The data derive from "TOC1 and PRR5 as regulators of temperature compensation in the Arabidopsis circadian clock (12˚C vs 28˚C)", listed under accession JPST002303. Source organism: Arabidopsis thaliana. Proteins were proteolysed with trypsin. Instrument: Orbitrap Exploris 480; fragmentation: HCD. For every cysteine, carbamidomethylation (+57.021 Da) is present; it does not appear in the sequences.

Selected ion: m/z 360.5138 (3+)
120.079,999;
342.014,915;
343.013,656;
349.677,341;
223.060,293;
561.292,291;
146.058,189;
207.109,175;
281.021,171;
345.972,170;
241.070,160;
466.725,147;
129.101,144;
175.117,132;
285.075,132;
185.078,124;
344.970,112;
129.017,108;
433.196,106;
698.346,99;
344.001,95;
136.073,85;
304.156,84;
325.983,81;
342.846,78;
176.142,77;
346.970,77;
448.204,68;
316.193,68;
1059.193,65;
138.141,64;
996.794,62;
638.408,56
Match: FSFHKEER
Posterior probability: 99%
Modifications: none
Molecular formula: C49H70N14O14
Calculated monoisotopic mass: 1078.5196 Da
Mass error: -0.0 ppm
Intensity explained: 37%
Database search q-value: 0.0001
Precursor neutral mass: 1078.520 Da
Order taken from the database: S2-F3
Ion assignments: 120.079 [immonium F], 175.117 [y1], 207.109 [a2], 304.156 [y2], 349.677 [y5++], 433.196 [y3], 466.725 [y7++], 561.292 [y4], 698.346 [y5]